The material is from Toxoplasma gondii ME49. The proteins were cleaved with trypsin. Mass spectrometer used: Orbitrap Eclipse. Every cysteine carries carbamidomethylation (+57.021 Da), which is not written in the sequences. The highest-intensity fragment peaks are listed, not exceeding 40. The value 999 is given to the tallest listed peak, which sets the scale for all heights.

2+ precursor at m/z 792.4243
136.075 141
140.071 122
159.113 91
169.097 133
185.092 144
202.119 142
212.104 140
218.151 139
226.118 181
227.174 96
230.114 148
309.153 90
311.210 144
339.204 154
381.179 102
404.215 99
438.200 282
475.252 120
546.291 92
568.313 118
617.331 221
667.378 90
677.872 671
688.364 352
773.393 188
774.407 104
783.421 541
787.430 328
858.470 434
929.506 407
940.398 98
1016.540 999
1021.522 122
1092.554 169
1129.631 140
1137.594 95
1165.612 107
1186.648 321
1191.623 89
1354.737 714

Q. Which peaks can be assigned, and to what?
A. {"169.097": "int PA", "202.119": "a2", "212.104": "b2-H2O", "218.151": "y2", "226.118": "int PAG", "230.114": "b2", "309.153": "b3-H2O", "339.204": "int PAGL", "381.179": "b4-NH3", "404.215": "y4", "438.200": "b5-NH3", "475.252": "y5", "546.291": "y6", "568.313": "b6", "617.331": "y7", "677.872": "y16(2+)", "688.364": "y8", "783.421": "precursor-H2O(2+)", "787.430": "y9", "858.470": "y10", "929.506": "y11", "1016.540": "y12", "1021.522": "b12-NH3", "1129.631": "y13", "1186.648": "y14", "1354.737": "y16"}

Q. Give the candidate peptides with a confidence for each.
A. QTPAGLSAAVAAAAADAK
Estimated confidence: 99%

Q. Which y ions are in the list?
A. y2, y4, y5, y6, y7, y8, y9, y10, y11, y12, y13, y14 and y16.

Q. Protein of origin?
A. Eukaryotic translation initiation factor 3 subunit H (TGME49_251500, A0A125YRK5), residues 583 to 600.